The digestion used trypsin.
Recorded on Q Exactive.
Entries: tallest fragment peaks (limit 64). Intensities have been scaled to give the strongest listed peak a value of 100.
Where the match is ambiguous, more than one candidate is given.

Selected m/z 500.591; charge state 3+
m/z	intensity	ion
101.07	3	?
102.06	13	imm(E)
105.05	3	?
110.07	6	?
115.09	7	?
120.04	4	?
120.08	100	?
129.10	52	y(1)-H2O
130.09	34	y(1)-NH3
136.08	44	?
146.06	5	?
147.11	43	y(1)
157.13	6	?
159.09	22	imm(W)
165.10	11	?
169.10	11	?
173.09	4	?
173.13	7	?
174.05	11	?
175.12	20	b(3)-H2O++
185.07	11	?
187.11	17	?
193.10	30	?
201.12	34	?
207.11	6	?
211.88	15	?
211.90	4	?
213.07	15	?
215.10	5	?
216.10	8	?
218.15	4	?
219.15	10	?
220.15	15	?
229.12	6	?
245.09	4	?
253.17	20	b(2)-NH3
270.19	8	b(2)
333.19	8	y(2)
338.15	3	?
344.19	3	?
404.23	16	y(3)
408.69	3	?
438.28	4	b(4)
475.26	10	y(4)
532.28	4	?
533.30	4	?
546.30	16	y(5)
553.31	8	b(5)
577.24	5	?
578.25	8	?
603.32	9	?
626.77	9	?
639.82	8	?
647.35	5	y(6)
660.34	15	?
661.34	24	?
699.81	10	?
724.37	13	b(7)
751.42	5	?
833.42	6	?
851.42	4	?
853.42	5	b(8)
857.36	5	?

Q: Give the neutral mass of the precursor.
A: 1498.751 Da, where the mass equals 3 times (m/z − 1.00728).

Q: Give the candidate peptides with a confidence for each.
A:
#1 IRPADGNETAAAWK, probability 99%

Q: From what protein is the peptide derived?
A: Transketolase (tkt, P45694), residues 491 to 504.

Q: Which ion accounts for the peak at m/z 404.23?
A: The identity of the m/z 404.23 peak is y(3): the last 3 residues (AWK), charge 1+.

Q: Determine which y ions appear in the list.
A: y1, y2, y3, y4, y5 and y6.

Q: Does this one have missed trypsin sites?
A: Missed sites: 0.